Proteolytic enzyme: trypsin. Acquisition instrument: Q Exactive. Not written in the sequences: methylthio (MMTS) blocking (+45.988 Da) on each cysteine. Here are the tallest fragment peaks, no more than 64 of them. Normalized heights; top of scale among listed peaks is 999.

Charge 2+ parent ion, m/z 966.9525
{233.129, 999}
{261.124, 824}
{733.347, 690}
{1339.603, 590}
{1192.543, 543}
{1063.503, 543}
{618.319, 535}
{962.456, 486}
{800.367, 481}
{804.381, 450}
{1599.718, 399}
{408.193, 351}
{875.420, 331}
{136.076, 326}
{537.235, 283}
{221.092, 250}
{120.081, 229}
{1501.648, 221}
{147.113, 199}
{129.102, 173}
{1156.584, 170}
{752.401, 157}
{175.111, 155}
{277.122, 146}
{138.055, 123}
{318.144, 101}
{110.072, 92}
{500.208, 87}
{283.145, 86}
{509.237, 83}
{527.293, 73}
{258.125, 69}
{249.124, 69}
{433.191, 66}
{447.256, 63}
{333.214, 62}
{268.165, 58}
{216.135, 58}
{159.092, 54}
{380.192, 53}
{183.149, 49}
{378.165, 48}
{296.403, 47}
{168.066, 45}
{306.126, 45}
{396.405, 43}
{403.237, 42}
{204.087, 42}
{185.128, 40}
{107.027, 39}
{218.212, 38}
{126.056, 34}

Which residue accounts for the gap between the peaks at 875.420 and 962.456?
The difference is 87.036, which corresponds to serine (S), residue mass 87.032.

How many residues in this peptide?
It has 18 residues.

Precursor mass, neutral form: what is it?
1931.890 Da, where the mass equals 2 times (m/z − 1.00728).

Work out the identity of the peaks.
147.113 y1, 333.214 y3, 447.256 y4, 618.319 y6, 733.347 y7, 804.381 y8, 875.420 y9, 962.456 y10, 1063.503 y11, 1192.543 y12, 1339.603 y13, 1599.718 y15, 800.367 y15(2+), 221.092 b2, 129.102 y1-18, 216.135 y2-18, 233.129 int PY-28, 261.124 int PY, 268.165 int GIP, 378.165 int FET, 408.193 int PYF, 537.235 int PYFE, 120.081 immonium F, 136.076 immonium Y

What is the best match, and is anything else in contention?
  YGIPYFETSAAN(deam)GNNVSK - very strong

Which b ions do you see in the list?
b2.

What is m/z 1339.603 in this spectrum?
The ion y13 accounts for m/z 1339.603: the last 13 residues (FETSAANGNNVSK), charge 1+.

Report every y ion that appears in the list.
y1, y3, y4, y6, y7, y8, y9, y10, y11, y12, y13 and y15.